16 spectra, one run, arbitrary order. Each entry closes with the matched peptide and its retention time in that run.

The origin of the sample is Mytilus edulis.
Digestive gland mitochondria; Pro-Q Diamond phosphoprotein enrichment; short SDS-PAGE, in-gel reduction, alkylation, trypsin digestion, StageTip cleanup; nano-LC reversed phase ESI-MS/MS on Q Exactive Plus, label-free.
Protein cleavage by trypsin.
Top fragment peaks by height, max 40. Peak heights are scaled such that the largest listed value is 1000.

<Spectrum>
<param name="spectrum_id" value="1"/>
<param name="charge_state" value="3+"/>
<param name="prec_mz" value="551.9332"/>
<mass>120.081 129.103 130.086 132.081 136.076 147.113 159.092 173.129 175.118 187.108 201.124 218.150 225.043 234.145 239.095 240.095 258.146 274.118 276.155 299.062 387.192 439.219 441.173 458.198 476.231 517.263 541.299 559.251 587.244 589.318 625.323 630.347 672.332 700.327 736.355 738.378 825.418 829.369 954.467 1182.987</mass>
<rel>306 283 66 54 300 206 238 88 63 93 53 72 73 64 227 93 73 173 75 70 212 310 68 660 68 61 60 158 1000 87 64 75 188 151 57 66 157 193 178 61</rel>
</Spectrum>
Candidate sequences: {"RDADELESWIYEK": 0.90}
Peak assignments:
- y1, 147.113
- y2, 276.155
- y3, 439.219
- y5, 738.378
- y6, 825.418
- y7, 954.467
- b4, 458.198
- b5, 587.244
- b6, 700.327
- b7, 829.369
- y1-18, 129.103
- y1-17, 130.086
- y2-18, 258.146
- b4-17, 441.173
- a5, 559.251
- a6, 672.332
- int SW, 274.118
- Y immonium, 136.076
- W immonium, 159.092
RT (min): 99.2

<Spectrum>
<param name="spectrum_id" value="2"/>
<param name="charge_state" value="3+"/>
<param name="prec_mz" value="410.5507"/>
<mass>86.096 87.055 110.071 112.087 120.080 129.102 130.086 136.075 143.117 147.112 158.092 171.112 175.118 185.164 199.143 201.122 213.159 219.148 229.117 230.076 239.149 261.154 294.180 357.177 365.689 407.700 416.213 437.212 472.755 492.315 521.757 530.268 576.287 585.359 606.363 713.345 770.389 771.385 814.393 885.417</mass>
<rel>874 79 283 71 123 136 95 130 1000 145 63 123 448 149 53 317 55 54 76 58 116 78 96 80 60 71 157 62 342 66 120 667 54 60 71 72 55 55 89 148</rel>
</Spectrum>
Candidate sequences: {"GIDITHRFDR": 0.99}
Peak assignments:
- y1, 175.118
- y3, 437.212
- y5(2+), 365.689
- y6(2+), 416.213
- y7(2+), 472.755
- y8(2+), 530.268
- b2, 171.112
- y1-17, 158.092
- y4-17, 576.287
- y5-17, 713.345
- y5-17(2+), 357.177
- y6-17, 814.393
- y6-17(2+), 407.700
- y8-17(2+), 521.757
- a2, 143.117
- int ID-28, 201.122
- int ID, 229.117
- L/I immonium, 86.096
- H immonium, 110.071
- R-17 immonium, 112.087
- F immonium, 120.080
RT (min): 56.2

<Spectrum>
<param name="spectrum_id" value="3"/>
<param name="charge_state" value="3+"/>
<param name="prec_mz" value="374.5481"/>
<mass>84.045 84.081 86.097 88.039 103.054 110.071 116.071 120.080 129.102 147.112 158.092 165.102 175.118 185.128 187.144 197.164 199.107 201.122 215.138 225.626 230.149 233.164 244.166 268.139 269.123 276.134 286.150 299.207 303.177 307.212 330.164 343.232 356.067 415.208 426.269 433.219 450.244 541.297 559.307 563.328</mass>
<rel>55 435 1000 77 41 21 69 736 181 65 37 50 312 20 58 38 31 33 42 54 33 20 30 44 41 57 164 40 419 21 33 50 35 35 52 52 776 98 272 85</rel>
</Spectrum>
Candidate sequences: {"KTITDIFQR": 0.99}
Peak assignments:
- y1, 175.118
- y2, 303.177
- y3, 450.244
- y3(2+), 225.626
- y4, 563.328
- b2, 230.149
- b3, 343.232
- b5, 559.307
- y1-17, 158.092
- y2-17, 286.150
- y3-17, 433.219
- b4-18, 426.269
- b5-18, 541.297
- int TI-28, 187.144
- int TI, 215.138
- int FQ, 276.134
- int ITD, 330.164
- Q-17 immonium, 84.045
- K-17 immonium, 84.081
- L/I immonium, 86.097
- D immonium, 88.039
- F immonium, 120.080
RT (min): 74.2

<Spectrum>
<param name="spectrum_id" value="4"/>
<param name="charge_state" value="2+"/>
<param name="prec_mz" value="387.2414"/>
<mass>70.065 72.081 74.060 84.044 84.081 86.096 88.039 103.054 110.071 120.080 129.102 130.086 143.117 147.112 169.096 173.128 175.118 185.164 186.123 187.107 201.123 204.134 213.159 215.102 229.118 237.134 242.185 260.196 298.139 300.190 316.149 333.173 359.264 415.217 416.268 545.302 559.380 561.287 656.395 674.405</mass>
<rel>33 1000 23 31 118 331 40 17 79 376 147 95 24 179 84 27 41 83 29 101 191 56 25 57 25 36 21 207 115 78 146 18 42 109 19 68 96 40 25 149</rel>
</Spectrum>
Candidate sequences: {"VDSLVIK": 0.99}
Peak assignments:
- y1, 147.112
- y2, 260.196
- y3, 359.264
- y5, 559.380
- y6, 674.405
- b2, 215.102
- b4, 415.217
- y1-18, 129.102
- y1-17, 130.086
- y2-18, 242.185
- y6-18, 656.395
- a2, 187.107
- int SL-28, 173.128
- int LV-28, 185.164
- int SL, 201.123
- int LV, 213.159
- int DSL-18, 298.139
- int SLV, 300.190
- int DSL, 316.149
- V immonium, 72.081
- K-17 immonium, 84.081
- L/I immonium, 86.096
- D immonium, 88.039
RT (min): 49.9

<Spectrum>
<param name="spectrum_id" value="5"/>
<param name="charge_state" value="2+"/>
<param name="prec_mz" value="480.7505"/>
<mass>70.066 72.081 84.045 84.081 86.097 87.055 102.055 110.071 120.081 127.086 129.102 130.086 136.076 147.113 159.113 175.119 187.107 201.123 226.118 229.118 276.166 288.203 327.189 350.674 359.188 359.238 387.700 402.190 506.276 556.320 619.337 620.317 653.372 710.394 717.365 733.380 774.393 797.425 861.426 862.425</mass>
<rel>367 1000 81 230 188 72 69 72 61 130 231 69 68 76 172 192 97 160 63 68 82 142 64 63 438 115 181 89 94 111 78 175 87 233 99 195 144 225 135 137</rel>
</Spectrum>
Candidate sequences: {"VSGPNM(+15.99)ALR": 0.99}
Peak assignments:
- y1, 175.119
- y2, 288.203
- y3, 359.238
- y4, 506.276
- y5, 620.317
- y6, 717.365
- y6(2+), 359.188
- y7, 774.393
- y7(2+), 387.700
- y8, 861.426
- b2, 187.107
- y5-64, 556.320
- y6-64, 653.372
- y6-64(2+), 327.189
- y6-17(2+), 350.674
- y7-64, 710.394
- y8-64, 797.425
- b3-18, 226.118
- a2, 159.113
- P immonium, 70.066
- V immonium, 72.081
- L/I immonium, 86.097
- N immonium, 87.055
- y8 iso1, 862.425
RT (min): 25.1

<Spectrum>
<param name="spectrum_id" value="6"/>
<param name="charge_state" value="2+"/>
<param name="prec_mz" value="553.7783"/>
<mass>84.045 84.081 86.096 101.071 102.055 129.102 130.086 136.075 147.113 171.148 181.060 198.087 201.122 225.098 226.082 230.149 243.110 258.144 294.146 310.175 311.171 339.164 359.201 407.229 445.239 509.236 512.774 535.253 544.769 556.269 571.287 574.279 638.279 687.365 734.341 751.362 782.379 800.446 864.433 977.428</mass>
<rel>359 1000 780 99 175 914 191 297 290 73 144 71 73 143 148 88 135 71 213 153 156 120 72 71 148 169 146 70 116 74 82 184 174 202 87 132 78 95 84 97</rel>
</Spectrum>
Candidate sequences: {"QNLLESQM(+15.99)K": 0.99}
Peak assignments:
- y1, 147.113
- y2, 294.146
- y4, 509.236
- y5, 638.279
- y6, 751.362
- y7, 864.433
- b2, 243.110
- y1-18, 129.102
- y1-17, 130.086
- y2-64, 230.149
- y4-64, 445.239
- y5-64, 574.279
- y6-64, 687.365
- y6-17, 734.341
- y7-64, 800.446
- b2-18, 225.098
- b2-17, 226.082
- b3-17, 339.164
- a1, 101.071
- parent-18(2+), 544.769
- E-18 immonium, 84.045
- K-17 immonium, 84.081
- L/I immonium, 86.096
- E immonium, 102.055
RT (min): 38.0

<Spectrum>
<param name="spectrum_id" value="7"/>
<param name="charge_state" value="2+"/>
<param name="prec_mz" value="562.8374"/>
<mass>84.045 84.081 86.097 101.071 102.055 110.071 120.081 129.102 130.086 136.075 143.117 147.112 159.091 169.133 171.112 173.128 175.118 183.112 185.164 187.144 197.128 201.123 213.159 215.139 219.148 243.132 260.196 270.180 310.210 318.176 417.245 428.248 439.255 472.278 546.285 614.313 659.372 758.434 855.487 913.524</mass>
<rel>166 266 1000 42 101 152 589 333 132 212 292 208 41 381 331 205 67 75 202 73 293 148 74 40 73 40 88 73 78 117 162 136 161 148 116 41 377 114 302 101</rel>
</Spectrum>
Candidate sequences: {"GLVPVIEVNGK": 0.99}
Peak assignments:
- y1, 147.112
- y3, 318.176
- y4, 417.245
- y5, 546.285
- y6, 659.372
- y7, 758.434
- y8, 855.487
- y8(2+), 428.248
- b2, 171.112
- b3, 270.180
- y1-18, 129.102
- y1-17, 130.086
- a2, 143.117
- int VP-28, 169.133
- int LV-28, 185.164
- int VP, 197.128
- int LV, 213.159
- int IE-28, 215.139
- int IE, 243.132
- int LVP, 310.210
- int PVIE, 439.255
- E-18 immonium, 84.045
- K-17 immonium, 84.081
- L/I immonium, 86.097
- E immonium, 102.055
RT (min): 84.6

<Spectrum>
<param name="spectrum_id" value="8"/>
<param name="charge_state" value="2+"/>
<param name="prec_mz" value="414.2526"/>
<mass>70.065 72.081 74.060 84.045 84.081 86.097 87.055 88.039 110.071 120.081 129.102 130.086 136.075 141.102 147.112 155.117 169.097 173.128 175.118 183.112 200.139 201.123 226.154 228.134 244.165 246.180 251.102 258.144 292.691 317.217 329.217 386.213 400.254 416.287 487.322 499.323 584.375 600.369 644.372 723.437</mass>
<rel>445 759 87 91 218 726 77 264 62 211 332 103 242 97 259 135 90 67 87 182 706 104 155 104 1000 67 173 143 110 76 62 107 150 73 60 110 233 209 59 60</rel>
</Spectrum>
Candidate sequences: {"NLTVGVPK": 0.99}
Peak assignments:
- y1, 147.112
- y2, 244.165
- y4, 400.254
- y5, 499.323
- y6, 600.369
- b2, 228.134
- y1-18, 129.102
- y1-17, 130.086
- y2-18, 226.154
- a1, 87.055
- a2, 200.139
- int TV-28, 173.128
- int TV-18, 183.112
- int TV, 201.123
- int TVG, 258.144
- P immonium, 70.065
- V immonium, 72.081
- T immonium, 74.060
- K-17 immonium, 84.081
- L/I immonium, 86.097
RT (min): 47.4

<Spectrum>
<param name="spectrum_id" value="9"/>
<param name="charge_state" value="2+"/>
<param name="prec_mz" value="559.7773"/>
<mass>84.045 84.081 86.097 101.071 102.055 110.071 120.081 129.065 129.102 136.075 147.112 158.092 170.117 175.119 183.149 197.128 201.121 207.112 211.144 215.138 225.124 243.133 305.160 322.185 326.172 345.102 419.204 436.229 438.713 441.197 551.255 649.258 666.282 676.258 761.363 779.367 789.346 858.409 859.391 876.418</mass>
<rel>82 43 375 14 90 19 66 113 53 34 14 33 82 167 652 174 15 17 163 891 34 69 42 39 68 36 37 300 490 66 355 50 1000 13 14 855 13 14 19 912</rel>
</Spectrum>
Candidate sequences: {"EIPLDDNFR": 0.99}
Peak assignments:
- y1, 175.119
- y2, 322.185
- y3, 436.229
- y4, 551.255
- y5, 666.282
- y6, 779.367
- y7, 876.418
- y7(2+), 438.713
- b2, 243.133
- y1-17, 158.092
- y2-17, 305.160
- y3-17, 419.204
- y5-17, 649.258
- y6-18, 761.363
- y7-18, 858.409
- y7-17, 859.391
- b2-18, 225.124
- a1, 102.055
- a2, 215.138
- int IP-28, 183.149
- int IP, 211.144
- int PLD, 326.172
- int DDN, 345.102
- int PLDD, 441.197
- E-18 immonium, 84.045
- L/I immonium, 86.097
- F immonium, 120.081
RT (min): 82.8

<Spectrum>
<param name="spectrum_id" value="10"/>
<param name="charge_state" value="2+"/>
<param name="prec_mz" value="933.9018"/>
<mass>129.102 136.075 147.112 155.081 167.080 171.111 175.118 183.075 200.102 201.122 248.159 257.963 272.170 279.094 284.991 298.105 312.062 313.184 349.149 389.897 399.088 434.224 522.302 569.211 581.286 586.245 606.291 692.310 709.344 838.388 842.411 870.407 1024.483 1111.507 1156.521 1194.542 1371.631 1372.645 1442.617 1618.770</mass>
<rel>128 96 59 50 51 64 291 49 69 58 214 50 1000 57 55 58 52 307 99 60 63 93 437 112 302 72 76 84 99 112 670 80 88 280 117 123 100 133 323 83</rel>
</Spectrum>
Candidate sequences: {"YGQM(+15.99)LM(+15.99)SWEQFGETK": 0.99}
Peak assignments:
- y1, 147.112
- y2, 248.159
- y4, 434.224
- y5, 581.286
- y6, 709.344
- y7, 838.388
- y8, 1024.483
- y9, 1111.507
- y11, 1371.631
- b3, 349.149
- y1-18, 129.102
- y6-17, 692.310
- y10-64, 1194.542
- Y immonium, 136.075
- y11 iso1, 1372.645
RT (min): 91.4

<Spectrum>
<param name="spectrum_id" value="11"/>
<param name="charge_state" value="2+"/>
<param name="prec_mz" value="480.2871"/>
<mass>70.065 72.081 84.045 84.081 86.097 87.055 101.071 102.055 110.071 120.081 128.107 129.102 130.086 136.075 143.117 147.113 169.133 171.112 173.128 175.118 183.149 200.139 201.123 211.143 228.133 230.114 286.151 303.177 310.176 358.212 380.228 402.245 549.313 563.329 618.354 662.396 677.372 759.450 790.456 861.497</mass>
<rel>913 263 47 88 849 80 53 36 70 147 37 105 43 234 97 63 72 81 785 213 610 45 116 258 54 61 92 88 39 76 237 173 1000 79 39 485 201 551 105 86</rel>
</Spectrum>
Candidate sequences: {"SLPLFVQR": 0.99}
Peak assignments:
- y1, 175.118
- y2, 303.177
- y3, 402.245
- y4, 549.313
- y5, 662.396
- y6, 759.450
- y6(2+), 380.228
- b2, 201.123
- y2-17, 286.151
- a2, 173.128
- int LP-28, 183.149
- int VQ-28, 200.139
- int LP, 211.143
- int VQ, 228.133
- int PLF, 358.212
- P immonium, 70.065
- V immonium, 72.081
- Q-17 immonium, 84.045
- L/I immonium, 86.097
- Q immonium, 101.071
- F immonium, 120.081
RT (min): 81.0

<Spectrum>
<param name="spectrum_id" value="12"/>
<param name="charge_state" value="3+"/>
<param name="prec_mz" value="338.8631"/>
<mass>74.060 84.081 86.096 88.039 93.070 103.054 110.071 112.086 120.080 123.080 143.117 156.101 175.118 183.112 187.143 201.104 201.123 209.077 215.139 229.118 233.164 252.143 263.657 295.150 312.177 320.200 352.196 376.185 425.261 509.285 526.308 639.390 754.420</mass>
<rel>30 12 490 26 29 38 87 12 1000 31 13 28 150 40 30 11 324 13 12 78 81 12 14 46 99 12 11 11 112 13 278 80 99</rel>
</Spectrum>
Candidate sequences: {"FLDITLHR": 0.99}
Peak assignments:
- y1, 175.118
- y2, 312.177
- y3, 425.261
- y4, 526.308
- y4(2+), 263.657
- y5, 639.390
- y5(2+), 320.200
- y6, 754.420
- y6(3+), 252.143
- b3, 376.185
- y2-17, 295.150
- y4-17, 509.285
- a2, 233.164
- int IT-28, 187.143
- int LD-28, 201.123
- int IT, 215.139
- int LD, 229.118
- int TLH, 352.196
- T immonium, 74.060
- L/I immonium, 86.096
- D immonium, 88.039
- H immonium, 110.071
- R-17 immonium, 112.086
- F immonium, 120.080
RT (min): 78.5

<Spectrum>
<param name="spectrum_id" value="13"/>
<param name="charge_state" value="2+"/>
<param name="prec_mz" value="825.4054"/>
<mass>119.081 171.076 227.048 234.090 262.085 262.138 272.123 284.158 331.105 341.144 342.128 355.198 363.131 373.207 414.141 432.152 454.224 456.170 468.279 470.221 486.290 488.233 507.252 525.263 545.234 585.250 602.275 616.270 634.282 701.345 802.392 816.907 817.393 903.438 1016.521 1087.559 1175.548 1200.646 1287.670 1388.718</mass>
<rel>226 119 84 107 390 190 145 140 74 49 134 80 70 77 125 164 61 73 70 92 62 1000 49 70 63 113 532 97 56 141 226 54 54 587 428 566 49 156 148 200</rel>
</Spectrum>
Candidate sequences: {"TC(+57.02)TSLAITTVNPEDK": 0.99}
Peak assignments:
- y2, 262.138
- y4, 488.233
- y5, 602.275
- y6, 701.345
- y7, 802.392
- y8, 903.438
- y9, 1016.521
- y10, 1087.559
- y11, 1200.646
- y12, 1287.670
- y13, 1388.718
- b2, 262.085
- b3, 363.131
- b6, 634.282
- y4-18, 470.221
- y5-17, 585.250
- b4-18, 432.152
- b5-18, 545.234
- b6-18, 616.270
- a2, 234.090
- int NPE, 341.144
- int PED, 342.128
- int TSLA, 373.207
- int NPED, 456.170
RT (min): 71.9

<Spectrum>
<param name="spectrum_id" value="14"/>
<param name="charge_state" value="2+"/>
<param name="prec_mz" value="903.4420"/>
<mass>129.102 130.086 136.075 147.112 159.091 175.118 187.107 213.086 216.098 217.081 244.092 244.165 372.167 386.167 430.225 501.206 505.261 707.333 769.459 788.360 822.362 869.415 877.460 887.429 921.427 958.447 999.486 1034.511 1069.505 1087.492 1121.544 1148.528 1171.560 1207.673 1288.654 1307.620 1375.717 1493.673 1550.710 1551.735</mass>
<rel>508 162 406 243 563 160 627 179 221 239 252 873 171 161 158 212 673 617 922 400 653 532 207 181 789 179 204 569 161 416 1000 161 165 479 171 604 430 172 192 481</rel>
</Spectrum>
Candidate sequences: {"AAIGGEWSLVDYNGEPK": 0.99}
Peak assignments:
- y1, 147.112
- y2, 244.165
- y4, 430.225
- y6, 707.333
- y7, 822.362
- y8, 921.427
- y9, 1034.511
- y10, 1121.544
- y11, 1307.620
- y13, 1493.673
- y14, 1550.710
- y1-18, 129.102
- y1-17, 130.086
- int GGE, 244.092
- Y immonium, 136.075
- W immonium, 159.091
RT (min): 104.1

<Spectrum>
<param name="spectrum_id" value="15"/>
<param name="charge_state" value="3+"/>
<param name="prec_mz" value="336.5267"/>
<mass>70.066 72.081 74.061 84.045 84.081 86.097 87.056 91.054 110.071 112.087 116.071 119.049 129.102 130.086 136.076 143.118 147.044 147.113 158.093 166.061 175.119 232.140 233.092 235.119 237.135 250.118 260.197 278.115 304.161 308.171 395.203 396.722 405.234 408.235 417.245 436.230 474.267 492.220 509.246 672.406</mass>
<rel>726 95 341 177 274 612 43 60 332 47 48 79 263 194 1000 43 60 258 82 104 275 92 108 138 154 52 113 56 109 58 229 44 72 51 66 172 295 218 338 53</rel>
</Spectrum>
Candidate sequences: {"TPHGQNLLK": 0.99}
Peak assignments:
- y1, 147.113
- y1(2+), 74.061
- y2, 260.197
- y6, 672.406
- y7(2+), 405.234
- y1-18, 129.102
- y1-17, 130.086
- y7-17(2+), 396.722
- a3, 308.171
- P immonium, 70.066
- Q-17 immonium, 84.045
- K-17 immonium, 84.081
- L/I immonium, 86.097
- N immonium, 87.056
- H immonium, 110.071
RT (min): 18.2

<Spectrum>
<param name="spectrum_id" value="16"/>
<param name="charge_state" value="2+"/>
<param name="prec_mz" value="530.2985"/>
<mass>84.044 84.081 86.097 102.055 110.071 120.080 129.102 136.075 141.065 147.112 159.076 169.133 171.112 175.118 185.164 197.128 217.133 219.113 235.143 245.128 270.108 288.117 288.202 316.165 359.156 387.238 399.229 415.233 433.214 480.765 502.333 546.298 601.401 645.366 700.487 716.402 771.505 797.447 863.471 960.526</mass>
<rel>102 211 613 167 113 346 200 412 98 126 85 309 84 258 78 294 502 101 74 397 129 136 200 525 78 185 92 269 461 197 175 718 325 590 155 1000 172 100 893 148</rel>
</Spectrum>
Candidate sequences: {"VPFAVIGSNR": 0.99}
Peak assignments:
- y1, 175.118
- y4, 433.214
- y5, 546.298
- y6, 645.366
- y7, 716.402
- y8, 863.471
- y9, 960.526
- y9(2+), 480.765
- b2, 197.128
- b4, 415.233
- a2, 169.133
- a4, 387.238
- int AV, 171.112
- int PF-28, 217.133
- int FA, 219.113
- int PF, 245.128
- int PFA, 316.165
- L/I immonium, 86.097
- F immonium, 120.080
RT (min): 71.4